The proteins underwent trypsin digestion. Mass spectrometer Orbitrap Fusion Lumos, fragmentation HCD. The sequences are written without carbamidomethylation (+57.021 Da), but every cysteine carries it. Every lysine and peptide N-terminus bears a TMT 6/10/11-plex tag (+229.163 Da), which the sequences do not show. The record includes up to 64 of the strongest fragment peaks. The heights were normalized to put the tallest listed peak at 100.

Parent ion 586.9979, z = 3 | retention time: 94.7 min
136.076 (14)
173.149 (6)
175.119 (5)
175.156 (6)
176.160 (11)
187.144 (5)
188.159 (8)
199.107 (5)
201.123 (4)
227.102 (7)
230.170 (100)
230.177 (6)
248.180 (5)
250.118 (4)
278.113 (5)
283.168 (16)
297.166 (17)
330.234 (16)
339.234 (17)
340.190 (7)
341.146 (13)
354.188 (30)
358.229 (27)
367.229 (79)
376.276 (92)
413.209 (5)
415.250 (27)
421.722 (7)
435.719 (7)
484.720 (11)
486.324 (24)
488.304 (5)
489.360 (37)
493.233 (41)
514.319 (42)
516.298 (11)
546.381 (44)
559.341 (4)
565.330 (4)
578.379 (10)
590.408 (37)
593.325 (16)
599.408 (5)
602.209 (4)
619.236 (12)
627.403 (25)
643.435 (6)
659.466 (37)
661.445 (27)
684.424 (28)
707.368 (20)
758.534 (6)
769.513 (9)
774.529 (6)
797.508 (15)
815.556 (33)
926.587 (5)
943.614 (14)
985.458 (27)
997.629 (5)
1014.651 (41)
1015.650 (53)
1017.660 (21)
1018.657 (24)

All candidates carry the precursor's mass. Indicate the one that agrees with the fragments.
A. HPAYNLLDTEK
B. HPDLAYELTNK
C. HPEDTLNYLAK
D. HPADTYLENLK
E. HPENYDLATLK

The answer is HPENYDLATLK, option E.

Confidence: 99%
What each peak is:
mz,ion
136.08,immonium Y
230.17,whole tag
297.17,b3 2+
339.23,a1
341.15,int(PEN)
354.19,b4 2+
367.23,b1
376.28,y1
435.72,b5 2+
484.72,b6-NH3 2+
489.36,y2
493.23,b6 2+
565.33,a3
590.41,y3
593.33,b3
619.24,int(PENYD)
643.44,y4-H2O
661.45,y4
707.37,b4
774.53,y5
985.46,b6